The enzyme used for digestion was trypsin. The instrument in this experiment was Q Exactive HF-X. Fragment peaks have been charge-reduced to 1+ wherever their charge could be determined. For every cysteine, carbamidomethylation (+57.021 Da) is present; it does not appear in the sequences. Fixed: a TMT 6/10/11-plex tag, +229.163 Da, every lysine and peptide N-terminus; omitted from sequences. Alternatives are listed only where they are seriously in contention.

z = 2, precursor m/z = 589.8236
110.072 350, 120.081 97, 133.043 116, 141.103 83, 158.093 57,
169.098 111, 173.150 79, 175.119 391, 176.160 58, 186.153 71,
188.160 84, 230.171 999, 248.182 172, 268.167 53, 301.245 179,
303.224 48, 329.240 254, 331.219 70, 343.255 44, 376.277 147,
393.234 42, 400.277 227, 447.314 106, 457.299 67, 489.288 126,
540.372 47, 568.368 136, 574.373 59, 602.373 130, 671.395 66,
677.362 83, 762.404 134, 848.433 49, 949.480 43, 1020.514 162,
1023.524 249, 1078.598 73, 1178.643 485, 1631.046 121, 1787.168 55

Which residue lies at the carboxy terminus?
Arginine (R)

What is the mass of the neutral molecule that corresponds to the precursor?
1177.633 Da, obtained as 2 × (m/z − 1.00728).

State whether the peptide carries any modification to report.
No, there is none to report.

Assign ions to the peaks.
{"230.171": "whole tag", "1178.643": "parent", "175.119": "y1", "762.404": "b5", "602.373": "b4", "489.288": "b3", "133.043": "Imm-C(cam)", "331.219": "b1", "158.093": "y1-17", "848.433": "y7", "303.224": "a1"}

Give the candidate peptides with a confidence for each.
TASLCLER
ID confidence: firm